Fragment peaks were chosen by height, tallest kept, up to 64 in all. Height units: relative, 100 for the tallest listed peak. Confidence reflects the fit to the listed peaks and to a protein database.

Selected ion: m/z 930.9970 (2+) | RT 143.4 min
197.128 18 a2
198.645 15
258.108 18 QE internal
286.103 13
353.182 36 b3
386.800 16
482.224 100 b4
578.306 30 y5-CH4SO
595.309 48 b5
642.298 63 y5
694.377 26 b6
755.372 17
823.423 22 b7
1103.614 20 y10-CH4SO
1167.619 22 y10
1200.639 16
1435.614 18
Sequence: (pyro)-QIQELVEAIVLPM(ox)NHK
Estimated probability: 90%
Modified residues: cyclisation to pyroglutamate on the N-terminus and oxidation on M13 | Monoisotopic mass: 1859.9815 Da | Precursor mass error: -1.1 ppm | Bonds covered: 6 of 15 | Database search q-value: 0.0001 | Protein: 26S proteasome regulatory subunit 6A (PSMC3, P17980) | Neutral mass: 1859.979 Da

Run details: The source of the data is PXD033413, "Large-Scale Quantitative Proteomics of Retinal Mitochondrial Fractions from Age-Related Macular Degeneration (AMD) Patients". Sample species: Homo sapiens. The protein sample was treated with trypsin for digestion. Spectrometer: Orbitrap Fusion Lumos.